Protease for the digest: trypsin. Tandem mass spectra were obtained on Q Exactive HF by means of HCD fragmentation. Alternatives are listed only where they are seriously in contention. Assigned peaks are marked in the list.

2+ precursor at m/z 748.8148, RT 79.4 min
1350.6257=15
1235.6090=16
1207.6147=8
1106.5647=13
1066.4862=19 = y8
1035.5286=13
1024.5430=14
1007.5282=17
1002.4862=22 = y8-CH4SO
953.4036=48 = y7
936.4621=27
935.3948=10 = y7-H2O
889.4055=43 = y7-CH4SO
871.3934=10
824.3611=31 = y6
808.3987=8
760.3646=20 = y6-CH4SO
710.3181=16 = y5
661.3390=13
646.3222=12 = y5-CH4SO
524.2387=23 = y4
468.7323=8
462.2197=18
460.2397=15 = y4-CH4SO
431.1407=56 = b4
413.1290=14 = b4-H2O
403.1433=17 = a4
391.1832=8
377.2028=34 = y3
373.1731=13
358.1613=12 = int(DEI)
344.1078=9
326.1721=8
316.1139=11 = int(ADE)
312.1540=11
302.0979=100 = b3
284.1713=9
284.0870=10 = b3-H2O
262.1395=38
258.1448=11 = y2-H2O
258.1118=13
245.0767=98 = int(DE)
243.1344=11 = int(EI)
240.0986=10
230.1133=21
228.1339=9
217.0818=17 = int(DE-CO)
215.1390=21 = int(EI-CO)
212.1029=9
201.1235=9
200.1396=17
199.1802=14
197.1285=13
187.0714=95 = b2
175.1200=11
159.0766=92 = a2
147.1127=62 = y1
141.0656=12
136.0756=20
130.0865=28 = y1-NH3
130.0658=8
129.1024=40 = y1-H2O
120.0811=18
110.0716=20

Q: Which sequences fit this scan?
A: DADEIENWM[Oxidation]TEK, 0.99

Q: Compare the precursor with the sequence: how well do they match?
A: Expected m/z 748.8141; deviation +0.9 ppm.

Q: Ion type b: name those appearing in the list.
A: b2, b3 and b4.